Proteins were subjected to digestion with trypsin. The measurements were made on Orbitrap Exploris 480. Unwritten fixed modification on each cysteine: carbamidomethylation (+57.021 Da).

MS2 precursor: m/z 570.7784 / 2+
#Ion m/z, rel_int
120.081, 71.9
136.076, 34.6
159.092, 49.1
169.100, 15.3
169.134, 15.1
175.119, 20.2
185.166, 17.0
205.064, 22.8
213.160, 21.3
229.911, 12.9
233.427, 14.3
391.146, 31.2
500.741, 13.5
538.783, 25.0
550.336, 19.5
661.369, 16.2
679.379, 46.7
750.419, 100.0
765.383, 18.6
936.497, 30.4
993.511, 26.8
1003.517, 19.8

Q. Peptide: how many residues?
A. Length: 9 residues.

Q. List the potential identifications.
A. M[Oxidation]GWAEYLVR
Confidence: 99%
Runners-up: nothing close

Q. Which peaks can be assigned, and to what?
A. y1 175.119, y4 550.336, y5 679.379, y6 750.419, y7 936.497, y8 993.511, b2 205.064, b3 391.146, y5-H2O 661.369, parent-CH4SO²⁺ 538.783, internal-LV-CO 185.166, internal-LV 213.160, imm(Y) 136.076, imm(W) 159.092

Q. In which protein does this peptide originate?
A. DNA, SC011 (AO090011000131, Q2U185, Aspergillus oryzae), residues 121 to 129.

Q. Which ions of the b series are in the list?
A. b2 and b3.